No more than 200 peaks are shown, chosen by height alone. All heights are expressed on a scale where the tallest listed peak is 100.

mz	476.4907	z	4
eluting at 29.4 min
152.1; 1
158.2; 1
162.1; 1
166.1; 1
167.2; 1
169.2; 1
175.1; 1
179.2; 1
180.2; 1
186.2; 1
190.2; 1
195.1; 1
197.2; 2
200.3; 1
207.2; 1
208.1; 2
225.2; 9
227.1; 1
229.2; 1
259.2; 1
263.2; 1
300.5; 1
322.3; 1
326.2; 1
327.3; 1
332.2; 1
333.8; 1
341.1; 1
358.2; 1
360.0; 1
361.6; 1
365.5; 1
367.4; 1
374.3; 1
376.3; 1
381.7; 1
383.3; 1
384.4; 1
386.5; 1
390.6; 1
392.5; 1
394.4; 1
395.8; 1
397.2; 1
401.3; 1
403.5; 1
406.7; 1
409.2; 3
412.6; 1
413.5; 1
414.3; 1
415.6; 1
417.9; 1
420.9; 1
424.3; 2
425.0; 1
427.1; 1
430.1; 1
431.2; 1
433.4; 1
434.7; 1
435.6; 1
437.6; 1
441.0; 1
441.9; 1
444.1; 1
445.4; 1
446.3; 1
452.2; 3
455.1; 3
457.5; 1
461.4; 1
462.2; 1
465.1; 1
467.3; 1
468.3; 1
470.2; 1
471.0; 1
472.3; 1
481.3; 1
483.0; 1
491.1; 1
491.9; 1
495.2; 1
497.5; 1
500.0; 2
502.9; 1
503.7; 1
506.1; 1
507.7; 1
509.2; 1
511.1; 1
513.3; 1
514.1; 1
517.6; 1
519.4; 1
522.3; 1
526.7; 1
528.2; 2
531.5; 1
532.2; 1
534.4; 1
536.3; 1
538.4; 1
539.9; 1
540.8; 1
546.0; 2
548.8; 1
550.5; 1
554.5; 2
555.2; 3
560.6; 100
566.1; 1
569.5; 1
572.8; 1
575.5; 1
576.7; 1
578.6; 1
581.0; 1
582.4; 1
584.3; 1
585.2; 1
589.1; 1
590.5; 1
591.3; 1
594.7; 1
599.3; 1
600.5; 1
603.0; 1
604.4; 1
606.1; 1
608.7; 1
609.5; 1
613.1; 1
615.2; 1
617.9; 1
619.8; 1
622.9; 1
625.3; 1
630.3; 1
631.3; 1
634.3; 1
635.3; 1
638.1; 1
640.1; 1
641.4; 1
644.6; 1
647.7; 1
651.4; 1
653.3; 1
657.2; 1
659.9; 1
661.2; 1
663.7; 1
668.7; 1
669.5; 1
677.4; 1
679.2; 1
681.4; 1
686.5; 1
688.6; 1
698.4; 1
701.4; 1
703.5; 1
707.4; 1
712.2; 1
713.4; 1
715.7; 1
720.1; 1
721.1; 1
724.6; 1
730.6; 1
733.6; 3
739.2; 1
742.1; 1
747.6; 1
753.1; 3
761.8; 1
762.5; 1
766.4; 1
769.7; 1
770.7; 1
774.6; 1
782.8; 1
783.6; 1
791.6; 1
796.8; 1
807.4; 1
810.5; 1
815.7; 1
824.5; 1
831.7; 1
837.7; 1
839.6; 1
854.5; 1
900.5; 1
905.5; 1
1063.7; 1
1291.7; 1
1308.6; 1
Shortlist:
#1 SHPVEEPERRSPTPER (0.90)
Modified residues: none
Molecular formula: C79H127N27O28
Explained intensity: 65%
Bonds covered: 4 of 15
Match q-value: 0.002
Source protein: Titin (TTN, A0ABM5EUM0)
Observed mass: 1901.934 Da
Order not fixed by the main ion series: S1-H2, P3-E5, P7-E8, R9-R16
Identified fragments:
500.0 → y8^2
409.2 → y10^3
452.2 → y11^3
560.6 → y14^3
225.2 → b2
208.1 → b2-17
197.2 → a2

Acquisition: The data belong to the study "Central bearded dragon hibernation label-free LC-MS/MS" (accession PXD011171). The sample material stems from Pogona vitticeps. Protein digestion was performed with trypsin. Instrument | Orbitrap Fusion Lumos. MS2 resolution: low (0.5 m/z tolerance).